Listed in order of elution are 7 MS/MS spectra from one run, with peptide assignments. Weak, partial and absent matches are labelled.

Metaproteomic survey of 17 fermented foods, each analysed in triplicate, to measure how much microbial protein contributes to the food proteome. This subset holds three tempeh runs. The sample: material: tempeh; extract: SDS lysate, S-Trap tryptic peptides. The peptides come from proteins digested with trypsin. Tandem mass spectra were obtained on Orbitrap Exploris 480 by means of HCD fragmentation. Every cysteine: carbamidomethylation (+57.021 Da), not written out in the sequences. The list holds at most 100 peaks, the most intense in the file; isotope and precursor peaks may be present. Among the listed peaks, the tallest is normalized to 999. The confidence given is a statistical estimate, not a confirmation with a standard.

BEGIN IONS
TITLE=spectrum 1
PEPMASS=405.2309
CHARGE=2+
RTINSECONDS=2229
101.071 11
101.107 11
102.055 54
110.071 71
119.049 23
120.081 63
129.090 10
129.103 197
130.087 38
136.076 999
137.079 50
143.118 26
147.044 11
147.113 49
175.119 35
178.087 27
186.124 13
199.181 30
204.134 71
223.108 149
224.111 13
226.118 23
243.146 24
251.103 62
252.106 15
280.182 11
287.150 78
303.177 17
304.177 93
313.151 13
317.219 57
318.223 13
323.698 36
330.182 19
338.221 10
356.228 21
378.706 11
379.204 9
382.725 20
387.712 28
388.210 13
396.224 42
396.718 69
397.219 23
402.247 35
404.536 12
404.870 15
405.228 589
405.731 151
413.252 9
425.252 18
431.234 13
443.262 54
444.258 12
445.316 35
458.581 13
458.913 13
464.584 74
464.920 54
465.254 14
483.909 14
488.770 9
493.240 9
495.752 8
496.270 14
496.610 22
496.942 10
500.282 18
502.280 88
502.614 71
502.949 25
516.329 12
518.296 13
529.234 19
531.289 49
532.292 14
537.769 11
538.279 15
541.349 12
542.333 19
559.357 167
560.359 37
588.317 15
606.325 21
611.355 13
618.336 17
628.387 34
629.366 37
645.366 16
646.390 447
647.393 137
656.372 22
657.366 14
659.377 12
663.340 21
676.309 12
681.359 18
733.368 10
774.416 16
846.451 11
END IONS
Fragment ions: immonium K at 101.107, y(1)-18 at 129.103, y(1)-17 at 130.087, immonium Y at 136.076, immonium Y iso1 at 137.079, y(1) at 147.113, y(2)-18 at 186.124, y(2) at 204.134, a(2) at 223.108, a(2) iso1 at 224.111, internal NK at 243.146, b(2) at 251.103, b(2) iso1 at 252.106, y(5)(2+) at 280.182, y(3) at 317.219, y(3) iso1 at 318.223, y(6)(2+) at 323.698, internal NKL at 356.228, precursor-18(2+) at 396.224, precursor-17(2+) at 396.718, precursor-17(2+) iso1 at 397.219, precursor(2+) at 405.228, precursor(2+) iso1 at 405.731, internal NKLG at 413.252, internal SNKL at 443.262, y(4) at 445.316, b(4) at 493.240, y(5)-17 at 542.333, y(5) at 559.357, y(5) iso1 at 560.359, b(5)-18 at 588.317, b(5) at 606.325, y(6)-17 at 629.366, y(6) at 646.390, y(6) iso1 at 647.393
Plausible peptides:
#1 YSNKLGK (0.99)
Theoretical neutral mass: 808.4443 Da
Precursor neutral mass: 808.447 Da
Peptide ends: one end was not made by the enzyme

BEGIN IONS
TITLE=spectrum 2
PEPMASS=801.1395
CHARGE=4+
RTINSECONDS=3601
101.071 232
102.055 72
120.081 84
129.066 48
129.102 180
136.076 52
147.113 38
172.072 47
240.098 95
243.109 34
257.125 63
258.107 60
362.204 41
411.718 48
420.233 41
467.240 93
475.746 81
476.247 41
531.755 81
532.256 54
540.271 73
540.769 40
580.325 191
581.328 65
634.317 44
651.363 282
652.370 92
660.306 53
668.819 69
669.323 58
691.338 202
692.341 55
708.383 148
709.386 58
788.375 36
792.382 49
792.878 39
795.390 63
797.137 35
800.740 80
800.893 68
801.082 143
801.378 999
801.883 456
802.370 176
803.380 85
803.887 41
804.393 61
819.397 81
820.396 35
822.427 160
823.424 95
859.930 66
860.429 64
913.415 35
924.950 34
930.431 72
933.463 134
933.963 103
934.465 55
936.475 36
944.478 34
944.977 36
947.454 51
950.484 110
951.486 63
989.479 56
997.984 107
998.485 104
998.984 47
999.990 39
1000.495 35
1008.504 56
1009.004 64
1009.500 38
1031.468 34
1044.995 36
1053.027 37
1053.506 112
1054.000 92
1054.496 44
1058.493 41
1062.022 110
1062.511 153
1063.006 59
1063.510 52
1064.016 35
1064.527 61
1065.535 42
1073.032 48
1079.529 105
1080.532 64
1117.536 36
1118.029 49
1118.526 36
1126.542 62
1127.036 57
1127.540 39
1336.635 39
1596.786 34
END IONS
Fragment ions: immonium Q at 101.071, immonium E at 102.055, immonium F at 120.081, internal AG at 129.066, y(1)-18 at 129.102, immonium Y at 136.076, y(1) at 147.113, internal GN at 172.072, internal QQ(-17.03) at 240.098, internal NQ at 243.109, internal QQ at 257.125, internal QE at 258.107, y(3) at 362.204, b(7)(2+) at 411.718, b(3) at 467.240, b(8)(2+) at 475.746, b(8)(2+) iso1 at 476.247, b(9)-17(2+) at 531.755, b(9)-17(2+) iso1 at 532.256, b(9)(2+) at 540.271, b(9)(2+) iso1 at 540.769, b(4) at 580.325, b(4) iso1 at 581.328, y(6) at 634.317, b(5) at 651.363, b(5) iso1 at 652.370, b(11)-17(2+) at 660.306, b(11)(2+) at 668.819, b(11)(2+) iso1 at 669.323, y(7) at 691.338, y(7) iso1 at 692.341, b(6) at 708.383, b(6) iso1 at 709.386, y(8) at 819.397, y(8) iso1 at 820.396, b(7) at 822.427, b(7) iso1 at 823.424, y(15)(2+) at 859.930, y(15)(2+) iso1 at 860.429, y(16)-17(2+) at 924.950, y(9) at 930.431, y(16)(2+) at 933.463, y(16)(2+) iso1 at 933.963, y(16)(2+) iso2 at 934.465, b(15)(2+) at 944.478, b(15)(2+) iso1 at 944.977, b(24)(3+) at 947.454, b(8) at 950.484, b(8) iso1 at 951.486, y(17)-17(2+) at 989.479, y(17)(2+) at 997.984, y(17)(2+) iso1 at 998.485, y(17)(2+) iso2 at 998.984, b(16)(2+) at 1008.504, b(16)(2+) iso1 at 1009.004, b(16)(2+) iso2 at 1009.500, y(18)-17(2+) at 1053.506, y(18)-17(2+) iso1 at 1054.000, y(18)-17(2+) iso2 at 1054.496, y(10) at 1058.493, y(18)(2+) at 1062.022, b(9) at 1079.529, b(9) iso1 at 1080.532, y(19)-18(2+) at 1117.536, y(19)-18(2+) iso1 at 1118.029, y(19)-18(2+) iso2 at 1118.526, y(19)(2+) at 1126.542, y(19)(2+) iso1 at 1127.036, y(19)(2+) iso2 at 1127.540, b(11) at 1336.635, b(13) at 1596.786
Plausible peptides:
#1 RFYLAGNQEQEFLKYQQQQ(-17.03)QGGSQSQK (0.50)
#2 RFYLAGNQEQEFLKYQQQ(-17.03)QQGGSQSQK (0.15)
#3 RFYLAGNQEQEFLKYQQQQQ(-17.03)GGSQSQK (0.05)
Same sequence; the site is what is uncertain.
Precursor neutral mass: 3200.529 Da

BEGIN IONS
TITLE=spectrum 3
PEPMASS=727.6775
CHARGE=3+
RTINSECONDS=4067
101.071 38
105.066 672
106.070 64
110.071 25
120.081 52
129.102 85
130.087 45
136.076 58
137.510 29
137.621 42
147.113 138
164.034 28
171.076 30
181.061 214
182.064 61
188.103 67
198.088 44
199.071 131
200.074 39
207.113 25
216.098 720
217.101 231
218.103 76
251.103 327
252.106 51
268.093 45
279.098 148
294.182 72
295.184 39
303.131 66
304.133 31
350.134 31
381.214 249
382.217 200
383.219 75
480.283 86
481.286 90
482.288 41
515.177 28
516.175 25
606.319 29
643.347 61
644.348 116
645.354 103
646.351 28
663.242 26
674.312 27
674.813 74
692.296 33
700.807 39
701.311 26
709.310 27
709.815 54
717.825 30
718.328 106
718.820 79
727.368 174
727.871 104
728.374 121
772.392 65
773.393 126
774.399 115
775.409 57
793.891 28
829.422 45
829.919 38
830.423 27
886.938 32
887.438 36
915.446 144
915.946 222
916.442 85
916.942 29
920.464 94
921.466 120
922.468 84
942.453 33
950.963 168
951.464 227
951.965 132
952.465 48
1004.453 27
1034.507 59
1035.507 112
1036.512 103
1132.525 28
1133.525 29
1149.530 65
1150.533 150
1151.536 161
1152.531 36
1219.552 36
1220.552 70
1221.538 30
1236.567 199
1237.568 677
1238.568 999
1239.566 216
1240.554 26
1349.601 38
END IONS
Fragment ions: immonium Q at 101.071, immonium H at 110.071, y(1)-18 at 129.102, y(1)-17 at 130.087, immonium Y at 136.076, y(1) at 147.113, a(2) at 251.103, a(2) iso1 at 252.106, b(2) at 279.098, b(3) at 350.134, b(7) at 692.296, b(13)-18(2+) at 718.328, b(13)-17(2+) at 718.820, y(14)(2+) at 793.891, y(15)(2+) at 829.422, y(15)(2+) iso1 at 829.919, y(15)(2+) iso2 at 830.423, y(16)(2+) at 886.938, y(16)(2+) iso1 at 887.438, y(17)(2+) at 915.446, y(17)(2+) iso1 at 915.946, y(17)(2+) iso2 at 916.442, y(17)(2+) iso3 at 916.942, y(18)-17(2+) at 942.453, y(18)(2+) at 950.963, y(18)(2+) iso1 at 951.464, y(18)(2+) iso2 at 951.965, y(18)(2+) iso3 at 952.465, y(9) at 1004.453, y(10) at 1132.525, y(10) iso1 at 1133.525
Plausible peptides:
#1 DYAGDAVQNIKDYANDAAHK selected as M+2 (0.99)
Theoretical neutral mass: 2177.9978 Da
Precursor neutral mass: 2180.011 Da (M+2 peak)

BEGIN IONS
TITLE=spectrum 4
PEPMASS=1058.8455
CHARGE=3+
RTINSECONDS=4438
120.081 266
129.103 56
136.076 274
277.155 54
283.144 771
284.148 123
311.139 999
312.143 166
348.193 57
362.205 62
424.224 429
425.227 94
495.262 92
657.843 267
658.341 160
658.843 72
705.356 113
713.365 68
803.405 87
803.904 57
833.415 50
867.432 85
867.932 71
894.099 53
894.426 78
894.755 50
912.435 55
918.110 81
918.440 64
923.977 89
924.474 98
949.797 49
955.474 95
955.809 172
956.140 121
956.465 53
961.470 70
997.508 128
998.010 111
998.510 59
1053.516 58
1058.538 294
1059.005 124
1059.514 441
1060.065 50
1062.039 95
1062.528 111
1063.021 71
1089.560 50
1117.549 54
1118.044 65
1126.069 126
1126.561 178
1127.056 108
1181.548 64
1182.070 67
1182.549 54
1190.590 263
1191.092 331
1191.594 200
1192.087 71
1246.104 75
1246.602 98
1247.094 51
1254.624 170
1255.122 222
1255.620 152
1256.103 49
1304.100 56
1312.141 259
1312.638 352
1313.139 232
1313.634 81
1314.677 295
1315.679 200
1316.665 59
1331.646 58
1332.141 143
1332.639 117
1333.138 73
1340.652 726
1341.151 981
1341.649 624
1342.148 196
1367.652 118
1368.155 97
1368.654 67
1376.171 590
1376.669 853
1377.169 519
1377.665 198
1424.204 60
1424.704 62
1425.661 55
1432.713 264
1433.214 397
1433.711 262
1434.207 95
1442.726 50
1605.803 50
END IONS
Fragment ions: immonium F at 120.081, y(1)-18 at 129.103, immonium Y at 136.076, internal YL at 277.155, a(2) at 283.144, a(2) iso1 at 284.148, b(2) at 311.139, b(2) iso1 at 312.143, internal YLA at 348.193, y(3) at 362.205, b(3) at 424.224, b(3) iso1 at 425.227, b(4) at 495.262, y(12)(2+) at 657.843, y(12)(2+) iso1 at 658.341, y(12)(2+) iso2 at 658.843, y(7) at 705.356, y(13)-17(2+) at 713.365, y(14)(2+) at 803.405, y(14)(2+) iso1 at 803.904, y(8) at 833.415, y(15)(2+) at 867.432, y(15)(2+) iso1 at 867.932, y(16)(2+) at 923.977, y(16)(2+) iso1 at 924.474, y(25)(3+) at 955.474, y(25)(3+) iso1 at 955.809, y(25)(3+) iso2 at 956.140, y(9) at 961.470, y(17)(2+) at 997.508, y(17)(2+) iso1 at 998.010, y(17)(2+) iso2 at 998.510, y(18)(2+) at 1062.039, y(10) at 1089.560, y(19)-17(2+) at 1117.549, y(19)-17(2+) iso1 at 1118.044, y(19)(2+) at 1126.069, y(19)(2+) iso1 at 1126.561, y(19)(2+) iso2 at 1127.056, y(20)-17(2+) at 1182.070, y(20)(2+) at 1190.590, y(20)(2+) iso1 at 1191.092, y(20)(2+) iso2 at 1191.594, y(20)(2+) iso3 at 1192.087, y(21)-17(2+) at 1246.104, y(21)-17(2+) iso1 at 1246.602, y(21)-17(2+) iso2 at 1247.094, y(21)(2+) at 1254.624, y(21)(2+) iso1 at 1255.122, y(21)(2+) iso2 at 1255.620, y(22)(2+) at 1312.141, y(22)(2+) iso1 at 1312.638, y(22)(2+) iso2 at 1313.139, y(22)(2+) iso3 at 1313.634, y(12) at 1314.677, y(12) iso1 at 1315.679, y(23)-18(2+) at 1331.646, y(23)-17(2+) at 1332.141, y(23)-17(2+) iso1 at 1332.639, y(23)-17(2+) iso2 at 1333.138, y(23)(2+) at 1340.652, y(23)(2+) iso1 at 1341.151, y(23)(2+) iso2 at 1341.649, y(23)(2+) iso3 at 1342.148, y(24)-17(2+) at 1367.652, y(24)-17(2+) iso1 at 1368.155, y(24)-17(2+) iso2 at 1368.654, y(24)(2+) at 1376.171, y(24)(2+) iso1 at 1376.669, y(24)(2+) iso2 at 1377.169, y(24)(2+) iso3 at 1377.665, y(25)(2+) at 1432.713, y(25)(2+) iso1 at 1433.214, y(25)(2+) iso2 at 1433.711, y(25)(2+) iso3 at 1434.207, y(13) at 1442.726, y(14) at 1605.803
Plausible peptides:
#1 FYLAGN(+0.98)QEQEFLQYQPQKQQGGTQSQK (0.90)
#2 FYLAGNQ(+0.98)EQEFLQYQPQKQQGGTQSQK (0.10)
Same sequence; the site is what is uncertain.
Theoretical neutral mass: 3173.5054 Da
Precursor neutral mass: 3173.515 Da

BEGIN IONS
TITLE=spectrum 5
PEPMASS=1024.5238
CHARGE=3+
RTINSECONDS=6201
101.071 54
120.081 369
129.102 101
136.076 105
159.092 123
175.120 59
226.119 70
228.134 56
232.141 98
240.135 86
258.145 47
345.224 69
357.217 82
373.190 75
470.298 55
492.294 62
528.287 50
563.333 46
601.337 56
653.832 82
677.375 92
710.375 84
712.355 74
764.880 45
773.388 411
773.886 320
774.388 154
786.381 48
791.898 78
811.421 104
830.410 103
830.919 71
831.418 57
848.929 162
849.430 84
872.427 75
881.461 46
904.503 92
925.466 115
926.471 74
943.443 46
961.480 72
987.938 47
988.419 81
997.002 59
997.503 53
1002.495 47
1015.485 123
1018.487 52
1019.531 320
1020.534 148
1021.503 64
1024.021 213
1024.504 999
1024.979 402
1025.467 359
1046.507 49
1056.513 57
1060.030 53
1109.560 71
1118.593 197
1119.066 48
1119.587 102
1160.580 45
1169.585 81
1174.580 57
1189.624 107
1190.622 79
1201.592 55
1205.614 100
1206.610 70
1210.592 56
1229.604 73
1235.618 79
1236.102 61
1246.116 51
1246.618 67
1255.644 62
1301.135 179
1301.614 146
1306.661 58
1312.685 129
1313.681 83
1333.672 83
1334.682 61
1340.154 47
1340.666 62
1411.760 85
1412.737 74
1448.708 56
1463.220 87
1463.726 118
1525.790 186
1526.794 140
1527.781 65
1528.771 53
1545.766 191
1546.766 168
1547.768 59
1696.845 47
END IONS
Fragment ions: immonium F at 120.081, y(1) at 175.120, internal NL at 228.134, y(2) at 232.141, b(3)-18 at 240.135, b(3) at 258.145, y(3) at 345.224, b(4) at 357.217, b(5) at 470.298, y(4) at 492.294, y(5) at 563.333, b(6) at 601.337, y(6) at 677.375, internal PKN(+0.98)ELE at 712.355, y(15)-17(2+) at 764.880, y(15)(2+) at 773.388, y(15)(2+) iso1 at 773.886, y(15)(2+) iso2 at 774.388, y(16)(2+) at 830.410, y(16)(2+) iso1 at 830.919, y(16)(2+) iso2 at 831.418, y(8) at 904.503, y(9)-17 at 1002.495, y(9) at 1019.531, y(9) iso1 at 1020.534, y(20)-18(2+) at 1056.513, y(10) at 1118.593, y(10) iso1 at 1119.587, y(11) at 1189.624, y(11) iso1 at 1190.622, y(23)(2+) at 1235.618, b(24)-17(2+) at 1246.116, b(24)-17(2+) iso1 at 1246.618, y(24)(2+) at 1301.135, b(12) at 1312.685, b(12) iso1 at 1313.681, b(13) at 1411.760, y(14) at 1448.708, b(14) at 1525.790, b(14) iso1 at 1526.794, y(15) at 1545.766, y(15) iso1 at 1546.766, y(15) iso2 at 1547.768
Plausible peptides:
#1 GTVVLMPKN(+0.98)ELEVNPDGSAVDNLNAFLGR selected as M+1 (0.90)
Theoretical neutral mass: 3069.5441 Da
Precursor neutral mass: 3070.550 Da (M+1 peak)

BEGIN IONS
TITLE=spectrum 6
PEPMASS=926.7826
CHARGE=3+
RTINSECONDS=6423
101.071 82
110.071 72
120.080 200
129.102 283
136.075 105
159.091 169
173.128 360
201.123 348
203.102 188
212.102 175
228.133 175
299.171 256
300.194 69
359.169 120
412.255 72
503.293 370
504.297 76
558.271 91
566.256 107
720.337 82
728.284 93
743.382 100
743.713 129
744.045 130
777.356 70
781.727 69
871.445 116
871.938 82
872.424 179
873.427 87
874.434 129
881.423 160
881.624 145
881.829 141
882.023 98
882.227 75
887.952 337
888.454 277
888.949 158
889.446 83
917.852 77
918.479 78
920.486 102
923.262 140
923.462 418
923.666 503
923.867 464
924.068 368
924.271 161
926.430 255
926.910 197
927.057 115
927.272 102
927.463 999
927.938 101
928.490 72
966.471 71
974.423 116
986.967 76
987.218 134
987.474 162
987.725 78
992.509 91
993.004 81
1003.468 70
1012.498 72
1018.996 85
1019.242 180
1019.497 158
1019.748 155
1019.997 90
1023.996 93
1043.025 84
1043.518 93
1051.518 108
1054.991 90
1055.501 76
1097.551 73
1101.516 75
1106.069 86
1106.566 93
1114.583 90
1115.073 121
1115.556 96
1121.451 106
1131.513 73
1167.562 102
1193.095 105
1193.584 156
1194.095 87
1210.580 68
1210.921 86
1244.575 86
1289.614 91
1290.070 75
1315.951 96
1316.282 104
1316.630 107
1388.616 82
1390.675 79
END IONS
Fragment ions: immonium H at 110.071, immonium F at 120.080, a(2) at 173.128, b(2) at 201.123, y(2) at 203.102, b(3) at 300.194, b(5) at 558.271, y(7) at 728.284, y(9) at 974.423, y(10) at 1121.451, b(22)-17(2+) at 1244.575, y(23)(2+) at 1289.614, y(13) at 1388.616
Plausible peptides:
#1 TVVEEIFSKELDGPIM(+15.99)FVDDSHAPS (0.90)
Theoretical neutral mass: 2777.3106 Da
Precursor neutral mass: 2777.326 Da
Peptide ends: one end was not made by the enzyme

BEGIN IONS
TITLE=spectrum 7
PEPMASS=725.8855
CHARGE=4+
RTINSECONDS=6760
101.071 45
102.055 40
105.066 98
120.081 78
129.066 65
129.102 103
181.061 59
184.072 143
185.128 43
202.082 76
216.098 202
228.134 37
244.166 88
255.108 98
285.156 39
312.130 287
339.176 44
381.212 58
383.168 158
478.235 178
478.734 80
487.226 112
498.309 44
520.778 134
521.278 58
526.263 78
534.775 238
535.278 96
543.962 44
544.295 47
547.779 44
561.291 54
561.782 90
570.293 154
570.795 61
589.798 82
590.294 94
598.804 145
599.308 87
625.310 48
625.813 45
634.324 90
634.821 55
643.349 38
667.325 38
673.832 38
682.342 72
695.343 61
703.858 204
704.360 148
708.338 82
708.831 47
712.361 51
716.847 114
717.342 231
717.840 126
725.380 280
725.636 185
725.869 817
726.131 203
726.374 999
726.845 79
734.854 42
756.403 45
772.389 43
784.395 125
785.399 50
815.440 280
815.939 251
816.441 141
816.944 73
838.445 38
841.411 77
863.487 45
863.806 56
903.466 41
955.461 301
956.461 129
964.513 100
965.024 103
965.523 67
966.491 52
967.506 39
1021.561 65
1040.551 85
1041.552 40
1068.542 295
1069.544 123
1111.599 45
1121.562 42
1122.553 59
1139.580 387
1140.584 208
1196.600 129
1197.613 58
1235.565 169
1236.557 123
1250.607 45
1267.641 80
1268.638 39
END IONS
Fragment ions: immonium Q at 101.071, immonium E at 102.055, y(1)-18 at 129.102, y(5)(2+) at 285.156, y(8)(2+) at 478.235, y(8)(2+) iso1 at 478.734, y(9)-17(2+) at 526.263, y(9)(2+) at 534.775, y(9)(2+) iso1 at 535.278, y(10)-18(2+) at 589.798, b(5) at 590.294, y(10)(2+) at 598.804, y(10)(2+) iso1 at 599.308, y(8) at 955.461, y(8) iso1 at 956.461, y(9) at 1068.542, y(9) iso1 at 1069.544, y(10) at 1196.600, y(10) iso1 at 1197.613, b(10) at 1235.565
Plausible peptides:
#1 AYVQQLESCRLKLLQLEQEVDHAK selected as M+2 (0.85)
Theoretical neutral mass: 2897.5069 Da
Precursor neutral mass: 2899.513 Da (M+2 peak)